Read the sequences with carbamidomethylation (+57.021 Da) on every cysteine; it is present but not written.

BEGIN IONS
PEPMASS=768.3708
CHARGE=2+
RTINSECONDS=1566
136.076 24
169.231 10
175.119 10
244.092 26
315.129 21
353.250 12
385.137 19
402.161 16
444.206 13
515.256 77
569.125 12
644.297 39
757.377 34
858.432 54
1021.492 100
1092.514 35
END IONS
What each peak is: [(175.119, "y1"), (644.297, "y5"), (757.377, "y6"), (858.432, "y7"), (1092.514, "y9"), (444.206, "b4"), (515.256, "b5"), (1021.492, "b9"), (244.092, "internal-NE"), (315.129, "internal-NEA"), (402.161, "internal-SNEA"), (136.076, "imm Y")]
Top candidate: LSNEAYTIEPNER (99%)
Mods: none | Calculated mass: 1534.7264 Da | Error: +0.5 ppm | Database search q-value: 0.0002 | Order not shown by the fragments: L1-E4, P10-E12

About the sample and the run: The peptides result from digestion with trypsin. Which instrument and fragmentation? Q Exactive HF and HCD.